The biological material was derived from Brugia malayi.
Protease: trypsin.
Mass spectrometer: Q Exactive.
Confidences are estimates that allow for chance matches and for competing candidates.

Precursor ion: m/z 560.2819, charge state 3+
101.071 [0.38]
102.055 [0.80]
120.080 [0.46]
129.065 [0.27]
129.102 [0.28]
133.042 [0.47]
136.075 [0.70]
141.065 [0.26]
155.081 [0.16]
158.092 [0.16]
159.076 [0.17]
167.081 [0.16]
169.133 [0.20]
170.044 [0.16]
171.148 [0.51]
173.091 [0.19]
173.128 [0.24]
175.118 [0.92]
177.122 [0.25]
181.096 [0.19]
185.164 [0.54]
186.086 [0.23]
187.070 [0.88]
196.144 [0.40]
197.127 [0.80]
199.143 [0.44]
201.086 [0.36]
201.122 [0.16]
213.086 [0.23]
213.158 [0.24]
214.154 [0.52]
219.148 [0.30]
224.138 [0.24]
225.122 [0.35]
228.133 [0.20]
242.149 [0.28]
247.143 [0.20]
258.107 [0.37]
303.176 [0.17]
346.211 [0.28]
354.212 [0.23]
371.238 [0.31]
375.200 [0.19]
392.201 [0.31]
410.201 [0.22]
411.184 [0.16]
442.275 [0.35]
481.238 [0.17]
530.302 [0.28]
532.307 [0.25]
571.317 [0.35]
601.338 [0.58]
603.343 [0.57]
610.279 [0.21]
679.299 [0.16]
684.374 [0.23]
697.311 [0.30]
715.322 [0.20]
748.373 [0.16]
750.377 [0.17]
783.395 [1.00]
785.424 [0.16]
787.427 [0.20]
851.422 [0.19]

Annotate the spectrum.
y1 175.118; y3 371.238; y4 442.275; y5 571.317; y7 783.395; y7^2 392.201; b2 199.143; b3 346.211; y1-17 158.092; y3-17 354.212; a2 171.148; int. FVQ 375.200; Imm-Q 101.071; Imm-E 102.055; Imm-F 120.080; Imm-C(cam) 133.042; Imm-Y 136.075

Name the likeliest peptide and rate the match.
VVFVQYC(cam)PDEAPVR (almost certain, 99%)

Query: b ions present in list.
b2 and b3.